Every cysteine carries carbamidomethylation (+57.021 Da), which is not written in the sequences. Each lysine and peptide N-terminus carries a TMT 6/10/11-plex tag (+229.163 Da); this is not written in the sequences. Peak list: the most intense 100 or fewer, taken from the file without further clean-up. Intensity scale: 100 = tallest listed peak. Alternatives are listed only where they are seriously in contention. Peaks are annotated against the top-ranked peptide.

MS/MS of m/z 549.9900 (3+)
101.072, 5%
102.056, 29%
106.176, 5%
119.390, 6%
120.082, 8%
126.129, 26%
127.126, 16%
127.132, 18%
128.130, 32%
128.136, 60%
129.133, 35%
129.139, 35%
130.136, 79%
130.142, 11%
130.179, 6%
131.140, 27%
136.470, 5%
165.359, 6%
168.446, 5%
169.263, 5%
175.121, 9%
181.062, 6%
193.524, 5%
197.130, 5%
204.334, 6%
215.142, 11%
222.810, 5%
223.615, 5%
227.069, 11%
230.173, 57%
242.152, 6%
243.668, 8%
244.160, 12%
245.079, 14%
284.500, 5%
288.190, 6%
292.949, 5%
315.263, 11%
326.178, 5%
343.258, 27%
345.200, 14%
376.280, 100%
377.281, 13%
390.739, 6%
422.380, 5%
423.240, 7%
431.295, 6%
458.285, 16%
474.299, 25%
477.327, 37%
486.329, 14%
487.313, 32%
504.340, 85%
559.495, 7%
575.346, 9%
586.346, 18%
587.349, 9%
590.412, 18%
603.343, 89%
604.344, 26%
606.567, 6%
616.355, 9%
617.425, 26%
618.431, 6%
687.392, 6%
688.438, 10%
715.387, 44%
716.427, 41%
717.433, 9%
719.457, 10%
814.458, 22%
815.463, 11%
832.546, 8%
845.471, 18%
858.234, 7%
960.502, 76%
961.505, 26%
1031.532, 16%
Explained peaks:
376.280	y1
504.340	y2
617.425	y3
343.258	b1
474.299	b2
603.343	b3
716.427	b4
845.471	b5
960.502	b6
1031.532	b7
486.329	y2-H2O
487.313	y2-NH3
244.160	y2-NH3++
315.263	a1
575.346	a3
688.438	a4
227.069	internal ED-H2O
242.152	internal LQ
245.079	internal ED
101.072	imm(Q)
102.056	imm(E)
230.173	tag ion
126.129	tag reporter
127.126	tag reporter
127.132	tag reporter
128.130	tag reporter
128.136	tag reporter
129.133	tag reporter
129.139	tag reporter
130.136	tag reporter
130.142	tag reporter
131.140	tag reporter
377.281	y1 iso1
604.344	b3 iso1
618.431	y3 iso1
717.433	b4 iso1
961.505	b6 iso1
Peptide: LMELEDALQK, 99%
Elemental formula: C67[13C]8H128N14[15N]2O22S
Calculated monoisotopic mass: 1646.9319 Da
Precursor mass error: +9.9 ppm
Matched intensity: 74%
Cleavages seen: 9 of 9
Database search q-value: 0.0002
Source protein: Keratin, type II cytoskeletal 75 (Krt75, Q8BGZ7)

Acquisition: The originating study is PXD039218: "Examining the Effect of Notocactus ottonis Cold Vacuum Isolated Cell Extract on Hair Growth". Experimental condition: organism: Mus musculus; material: skin; treatment: vehicle (propylene glycol, ethanol, water); time: 1 week; fraction: 4. The enzyme used for digestion was trypsin. Tandem mass spectra were obtained on Q Exactive by means of HCD fragmentation.